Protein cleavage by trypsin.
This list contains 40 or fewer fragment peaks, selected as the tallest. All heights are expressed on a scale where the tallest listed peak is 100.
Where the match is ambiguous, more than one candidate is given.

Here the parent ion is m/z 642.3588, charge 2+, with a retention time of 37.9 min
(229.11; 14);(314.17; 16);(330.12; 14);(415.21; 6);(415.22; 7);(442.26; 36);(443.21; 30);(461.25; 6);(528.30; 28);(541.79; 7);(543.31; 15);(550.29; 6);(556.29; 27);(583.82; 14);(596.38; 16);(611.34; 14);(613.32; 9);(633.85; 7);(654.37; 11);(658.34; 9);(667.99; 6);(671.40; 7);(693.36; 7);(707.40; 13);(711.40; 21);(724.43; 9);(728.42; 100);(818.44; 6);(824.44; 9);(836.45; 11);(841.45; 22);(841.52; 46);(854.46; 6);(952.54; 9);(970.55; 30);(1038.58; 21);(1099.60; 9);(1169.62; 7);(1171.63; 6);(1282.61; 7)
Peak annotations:
442.26 y4
543.31 y5 +T
671.40 y6 +K
728.42 y7 +G
841.52 y8 +I
970.55 y9 +E
1099.60 y10 +E
550.29 y10²⁺
314.17 b3 +IAE
443.21 b4 +E
556.29 b5 +I
613.32 b6 +G
1038.58 b10
583.82 b11²⁺ +Q
654.37 y6-NH3
711.40 y7-NH3
952.54 y9-H2O
541.79 y10-NH3²⁺
824.44 b8-H2O
461.25 b9-H2O²⁺
415.22 a4
528.30 a5
633.85 prec-NH3²⁺
Peptide call: IAEEIGKTPVQV
Posterior probability: 99%
Runners-up: none
Mods: none
Molecular formula: C57H98N14O19
Calculated monoisotopic mass: 1282.7133 Da
Precursor error: -8.0 ppm
Explained intensity: 73%
Measured neutral mass: 1282.703 Da
Stretches of unproven order: I1-A2, P9-V10